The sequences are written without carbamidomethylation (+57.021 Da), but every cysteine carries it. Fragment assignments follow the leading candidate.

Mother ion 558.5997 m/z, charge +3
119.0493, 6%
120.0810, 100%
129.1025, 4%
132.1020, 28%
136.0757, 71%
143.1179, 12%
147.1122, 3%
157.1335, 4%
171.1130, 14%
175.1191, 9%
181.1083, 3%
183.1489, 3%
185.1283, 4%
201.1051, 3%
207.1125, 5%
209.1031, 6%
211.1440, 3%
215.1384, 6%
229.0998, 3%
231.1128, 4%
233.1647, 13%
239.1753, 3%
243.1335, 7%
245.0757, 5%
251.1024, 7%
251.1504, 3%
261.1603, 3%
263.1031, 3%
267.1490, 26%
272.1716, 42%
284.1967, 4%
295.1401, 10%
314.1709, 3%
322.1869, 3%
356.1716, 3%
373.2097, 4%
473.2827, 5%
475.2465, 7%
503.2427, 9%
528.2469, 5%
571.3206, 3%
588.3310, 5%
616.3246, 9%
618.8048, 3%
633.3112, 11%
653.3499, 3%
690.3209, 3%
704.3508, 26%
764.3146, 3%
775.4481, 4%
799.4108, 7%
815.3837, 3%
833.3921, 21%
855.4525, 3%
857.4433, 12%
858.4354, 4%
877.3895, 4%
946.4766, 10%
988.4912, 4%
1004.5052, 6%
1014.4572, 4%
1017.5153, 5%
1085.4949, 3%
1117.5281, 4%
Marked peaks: 120.0810 imm F, 132.1020 y1, 136.0757 imm Y, 181.1083 AH-CO internal, 209.1031 AH internal, 245.0757 ED internal, 251.1504 HL internal, 263.1031 FD internal, 267.1490 a2, 295.1401 b2, 322.1869 AHL internal, 356.1716 FAH internal, 475.2465 a4, 503.2427 b4, 588.3310 a5, 616.3246 b5, 690.3209 b11(2+), 855.4525 b7-H2O, 988.4912 b8, 1117.5281 b9
Leading candidate: FFAHLKEDEFDYL - confident
Formula: C81H108N16O23
Calculated mass: 1672.7773 Da
Error: -0.0 ppm
Matched intensity: 49%
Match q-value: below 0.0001
Neutral mass: 1672.777 Da
Residues whose order the peaks leave open: A3-H4, K6-D8, F10-D11
Likely also present: VALEACVQAR/2 at m/z 558.79, with 171.1130 b2, 175.1191 y1, 284.1967 b3, 473.2827 y4, 633.3112 y5, 704.3508 y6, 833.3921 y7, 946.4766 y8, 1017.5153 y9

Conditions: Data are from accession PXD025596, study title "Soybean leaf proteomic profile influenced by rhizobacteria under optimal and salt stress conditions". The biological material was derived from Glycine max. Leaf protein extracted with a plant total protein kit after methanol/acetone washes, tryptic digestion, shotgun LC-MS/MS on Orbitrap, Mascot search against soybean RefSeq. Recorded for this sample: material: leaf; setting: growth chamber, vermiculite; time: 28 days after planting. Proteins were subjected to digestion with trypsin. Acquired on Q Exactive HF.